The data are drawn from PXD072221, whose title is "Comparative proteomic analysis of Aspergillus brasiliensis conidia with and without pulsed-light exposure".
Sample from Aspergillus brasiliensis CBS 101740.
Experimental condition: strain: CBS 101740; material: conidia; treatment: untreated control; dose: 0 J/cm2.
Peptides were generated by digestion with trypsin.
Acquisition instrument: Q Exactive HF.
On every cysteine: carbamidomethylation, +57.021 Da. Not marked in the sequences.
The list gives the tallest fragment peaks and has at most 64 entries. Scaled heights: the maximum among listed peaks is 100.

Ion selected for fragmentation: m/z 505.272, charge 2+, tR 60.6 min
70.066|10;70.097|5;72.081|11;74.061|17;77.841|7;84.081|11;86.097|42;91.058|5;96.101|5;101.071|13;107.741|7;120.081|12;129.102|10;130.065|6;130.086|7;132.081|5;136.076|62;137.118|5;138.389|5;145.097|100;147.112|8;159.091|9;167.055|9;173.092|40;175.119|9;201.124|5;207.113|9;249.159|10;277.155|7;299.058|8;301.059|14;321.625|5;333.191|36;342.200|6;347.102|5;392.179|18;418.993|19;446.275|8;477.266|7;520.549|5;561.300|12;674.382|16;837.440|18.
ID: TAYLDIWK (99%)
Mods: none
Formula: C49H72N10O13
Calculated monoisotopic mass: 1008.5280 Da
Matched intensity: 70%
Cleavages seen: 6 of 7
Protein: Uncharacterized protein (ASPBRDRAFT_193969, A0A1L9UUE7)
Residues the ladder does not order: T1-A2
Assignments:
147.112 → y1
333.191 → y2
446.275 → y3
561.300 → y4
674.382 → y5
837.440 → y6
173.092 → b2
129.102 → y1-H2O
130.086 → y1-NH3
74.061 → a1
145.097 → a2
249.159 → YL-CO internal
277.155 → YL internal
342.200 → LDI internal
392.179 → YLD internal
84.081 → K-NH3 immonium
86.097 → L/I immonium
136.076 → Y immonium
159.091 → W immonium